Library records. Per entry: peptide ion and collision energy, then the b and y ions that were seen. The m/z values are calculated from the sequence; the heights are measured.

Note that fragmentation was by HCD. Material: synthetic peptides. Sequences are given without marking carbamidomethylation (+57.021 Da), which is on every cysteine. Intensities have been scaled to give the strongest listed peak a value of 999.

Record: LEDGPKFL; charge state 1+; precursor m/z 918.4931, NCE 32
243.134	120	b2+
279.170	80	y2+
358.161	50	b3+
407.265	190	y3+
415.182	150	b4+
504.318	569	y4+
512.235	100	b5+
561.340	899	y5+
640.330	559	b6+
676.366	609	y6+
787.398	999	b7+
805.409	300	y7+

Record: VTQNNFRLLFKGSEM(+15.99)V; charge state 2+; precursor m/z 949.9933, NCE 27
201.123	87	b2+
265.122	271	y2+
394.164	130	y3+
538.218	304	y5+
666.313	478	y6+
681.388	98	b11++
709.899	195	b12++
753.415	185	b13++
785.906	76	y13++
813.381	337	y7+
817.936	662	b14++
849.935	304	y14++
860.437	195	b7+
891.454	467	b15++
900.459	999	y15++
926.465	87	y8+
973.521	217	b8+
1086.605	597	b9+
1195.650	98	y10+
1233.674	652	b10+
1361.769	684	b11+
1418.790	76	b12+
1505.822	76	b13+

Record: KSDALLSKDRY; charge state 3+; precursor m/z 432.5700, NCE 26
216.134	30	b2+
291.156	30	y4++
331.161	10	b3+
334.672	120	y5++
338.182	40	y2+
391.214	80	y6++
402.198	50	b4+
447.756	40	y7++
453.209	140	y3+
483.274	100	y8++
515.282	190	b5+
540.788	150	y9++
581.304	120	y4+
584.304	999	y10++
628.366	50	b6+
668.336	430	y5+
781.420	130	y6+
894.504	20	y7+

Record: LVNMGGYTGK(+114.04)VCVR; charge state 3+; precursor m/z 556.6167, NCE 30
175.119	180	y1+
213.160	999	b2+
274.187	70	y2+
327.203	260	b3+
388.216	60	y5++
416.727	70	y6++
434.218	410	y3+
458.243	30	b4+
467.250	190	y7++
533.286	629	y4+
548.782	180	y8++
568.282	50	b10++
577.293	130	y9++
605.803	470	y10++
671.324	390	y11++
728.345	480	y12++
775.424	180	y5+
777.879	100	y13++
832.446	679	y6+
933.493	669	y7+
1096.557	130	y8+
1135.556	30	b10+
1153.578	160	y9+
1210.600	460	y10+
1341.640	30	y11+

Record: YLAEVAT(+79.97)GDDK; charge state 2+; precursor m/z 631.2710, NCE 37
147.113	609	y1+
262.140	529	y2+
277.155	999	b2+
348.192	200	b3+
377.167	110	y3+
434.188	619	y4+
477.234	60	b4+
686.239	50	y6+
785.308	80	y7+
985.387	260	y9+

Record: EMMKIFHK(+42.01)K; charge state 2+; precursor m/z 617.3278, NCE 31
147.113	450	y1+
261.090	460	b2+
317.218	999	y2+
421.766	210	y6++
454.277	480	y3+
487.286	460	y7++
544.275	70	b8++
552.806	360	y8++
601.346	899	y4+
633.310	120	b5+
714.430	869	y5+
780.378	80	b6+
842.525	599	y6+
917.437	240	b7+
973.565	529	y7+
1087.543	100	b8+

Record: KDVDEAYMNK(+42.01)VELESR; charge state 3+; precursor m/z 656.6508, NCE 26
175.119	30	y1+
262.151	160	y2+
343.198	30	b3+
366.698	30	y6++
391.194	130	y3+
451.751	50	y7++
458.225	40	b4+
504.278	280	y4+
508.772	50	y8++
574.292	50	y9++
587.267	60	b5+
618.782	719	b10++
633.320	999	y5+
658.304	160	b6+
668.316	20	b11++
732.389	639	y6+
821.368	310	b7+
902.494	120	y7+
952.408	160	b8+
1016.537	160	y8+
1066.451	100	b9+
1147.578	30	y9+
1236.557	150	b10+
1335.625	30	b11+

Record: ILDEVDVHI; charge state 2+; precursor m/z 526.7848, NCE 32
132.102	20	y1+
227.175	300	b2+
269.161	999	y2+
342.202	80	b3+
368.229	270	y3+
470.243	20	y8++
471.245	20	b4+
483.256	170	y4+
582.325	150	y5+
711.367	170	y6+
826.394	839	y7+
921.468	40	b8+
939.478	320	y8+

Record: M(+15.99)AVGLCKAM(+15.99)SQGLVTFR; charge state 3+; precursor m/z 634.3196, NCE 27
175.119	40	y1+
219.080	350	b2+
318.148	410	b3+
322.187	20	y2+
375.170	30	b4+
423.235	100	y3+
424.212	10	b8++
488.254	30	b5+
497.730	20	b9++
522.303	100	y4+
605.275	10	b11++
627.337	70	y11++
635.388	30	y5+
692.409	210	y6+
707.352	240	y12++
763.895	100	y13++
776.379	10	b7+
792.405	999	y14++
820.468	40	y7+
841.939	450	y15++
847.416	20	b8+
877.458	90	y16++
907.500	80	y8+
1054.535	40	y9+
1125.572	60	y10+
1253.667	10	y11+

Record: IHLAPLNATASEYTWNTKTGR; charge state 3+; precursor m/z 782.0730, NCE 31
175.119	211	y1+
232.140	96	y2+
251.150	999	b2+
333.188	77	y3+
364.234	538	b3+
380.229	58	b7++
415.748	96	b8++
435.271	230	b4+
461.283	96	y4+
562.331	96	y5+
563.786	77	y9++
671.823	58	y11++
676.374	230	y6+
707.341	58	y12++
759.451	115	b7+
850.405	77	y15++
862.453	327	y7+
955.474	461	y17++
963.501	365	y8+
990.992	269	y18++
1047.534	173	y19++
1126.564	307	y9+
1218.648	58	b12+
1255.607	135	y10+
1342.639	307	y11+
1413.676	230	y12+
1514.723	211	y13+
1699.803	77	y15+

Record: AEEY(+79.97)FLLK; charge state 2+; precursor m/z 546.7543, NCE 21
147.113	130	y1+
201.087	729	b2+
260.197	100	y2+
330.130	80	b3+
373.281	30	y3+
446.714	100	y6++
511.236	190	y7++
520.349	60	y4+
573.159	50	b4+
720.228	20	b5+
763.379	220	y5+
833.312	80	b6+
892.422	999	y6+
946.396	80	b7+
1021.464	20	y7+

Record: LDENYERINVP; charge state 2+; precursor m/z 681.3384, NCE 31
116.071	999	y1+
215.139	220	y2+
229.118	380	b2+
358.161	110	b3+
460.709	140	b7++
574.273	170	b9++
598.367	100	y5+
727.410	220	y6+
890.473	220	y7+
920.411	260	b7+
1004.516	210	y8+
1033.495	200	b8+
1147.538	749	b9+
1246.606	599	b10+
1248.585	180	y10+

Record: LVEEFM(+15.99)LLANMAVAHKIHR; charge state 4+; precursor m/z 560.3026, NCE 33
175.119	320	y1+
213.160	260	b2+
312.178	120	y2+
342.202	80	b3+
345.712	90	y5++
381.230	40	y6++
425.262	160	y3+
430.764	30	y7++
466.283	190	y8++
471.245	40	b4+
531.803	210	y9++
553.357	170	y4+
588.825	340	y10++
618.313	160	b5+
624.343	999	y11++
680.885	410	y12++
690.416	220	y5+
737.427	190	y13++
761.453	340	y6+
765.349	200	b6+
860.521	210	y7+
878.433	130	b7+
931.558	150	y8+